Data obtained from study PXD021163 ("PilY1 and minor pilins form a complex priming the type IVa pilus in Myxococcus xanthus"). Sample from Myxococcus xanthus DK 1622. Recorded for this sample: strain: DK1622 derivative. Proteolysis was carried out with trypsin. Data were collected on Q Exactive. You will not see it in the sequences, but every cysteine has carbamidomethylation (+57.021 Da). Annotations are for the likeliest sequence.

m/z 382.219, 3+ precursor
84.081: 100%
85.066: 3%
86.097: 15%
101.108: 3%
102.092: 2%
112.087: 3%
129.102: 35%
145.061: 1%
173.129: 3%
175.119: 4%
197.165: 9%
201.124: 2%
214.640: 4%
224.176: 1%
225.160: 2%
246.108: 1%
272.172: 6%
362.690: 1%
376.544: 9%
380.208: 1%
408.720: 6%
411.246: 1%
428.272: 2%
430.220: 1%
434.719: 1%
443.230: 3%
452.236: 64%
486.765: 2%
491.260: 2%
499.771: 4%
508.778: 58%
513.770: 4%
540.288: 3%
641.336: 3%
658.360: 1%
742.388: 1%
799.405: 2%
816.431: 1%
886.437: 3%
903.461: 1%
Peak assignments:
| m/z | ion |
|---|---|
| 175.12 | y1 +R |
| 272.17 | y2 +P |
| 428.27 | y3 +R |
| 214.64 | y3++ |
| 658.36 | y5 +TE |
| 380.21 | y6++ +T |
| 816.43 | y7 +G |
| 408.72 | y7++ |
| 903.46 | y8 +S |
| 452.24 | y8++ |
| 508.78 | y9++ +L |
| 411.25 | y3-NH3 |
| 540.29 | y4-NH3 |
| 641.34 | y5-NH3 |
| 742.39 | y6-NH3 |
| 799.41 | y7-NH3 |
| 886.44 | y8-NH3 |
| 443.23 | y8-H2O++ |
| 499.77 | y9-H2O++ |
| 224.18 | b2-H2O |
| 225.16 | b2-NH3 |
| 101.11 | a1 |
| 376.54 | p-NH3+++ |
| 145.06 | internal-SG |
| 173.13 | internal-LS-CO |
| 201.12 | internal-LS |
| 246.11 | internal-SGT |
| 84.08 | immonium K-NH3 |
| 86.10 | immonium L/I |
| 112.09 | immonium R-NH3 |
Peptide: KLSGTTERPR, near certain, 99%
Mods: none
Bond coverage: 8 of 9
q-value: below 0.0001
Source protein: Large ribosomal subunit protein uL18 (rplR, Q1D759)
Position in protein: 18-27
Precursor neutral mass: 1143.635 Da
Stretches of unproven order: T6-E7